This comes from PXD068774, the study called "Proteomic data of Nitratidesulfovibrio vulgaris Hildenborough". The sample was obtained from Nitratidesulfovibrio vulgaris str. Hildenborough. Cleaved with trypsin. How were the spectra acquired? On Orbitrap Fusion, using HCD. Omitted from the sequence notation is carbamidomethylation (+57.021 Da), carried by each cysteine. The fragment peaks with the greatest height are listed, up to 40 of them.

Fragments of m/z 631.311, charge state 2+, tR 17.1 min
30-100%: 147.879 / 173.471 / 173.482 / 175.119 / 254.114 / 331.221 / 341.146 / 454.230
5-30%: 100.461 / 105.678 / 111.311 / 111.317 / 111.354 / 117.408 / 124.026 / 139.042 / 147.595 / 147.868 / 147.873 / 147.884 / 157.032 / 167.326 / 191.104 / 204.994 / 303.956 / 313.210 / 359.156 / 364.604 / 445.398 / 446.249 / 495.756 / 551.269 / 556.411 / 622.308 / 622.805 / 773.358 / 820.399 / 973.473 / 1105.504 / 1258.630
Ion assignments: 175.119 [y1 +R]; 331.221 [y2 +R]; 446.249 [y3 +D]; 495.756 [y8^2+]; 359.156 [b3 +(+42.01)-TQS]; 313.210 [y2-H2O]; 773.358 [y6-NH3]; 973.473 [y8-NH3]; 551.269 [y9-NH3^2+]; 254.114 [b2-H2O]; 341.146 [b3-H2O]; 454.230 [b4-H2O]; 622.308 [parent-H2O^2+]; 622.805 [parent-NH3^2+]
ID: (+42.01)-TQSIQTDDRR
Confidence: confident
Modified residues: acetylation on the N-terminus
Formula: C49H84N18O21
Theoretical neutral mass: 1260.6058 Da
Intensity explained: 46%
Backbone bonds with an ion: 5 of 9
Protein's organism: Nitratidesulfovibrio vulgaris
Stretches of unproven order: T1-Q2, I4-D7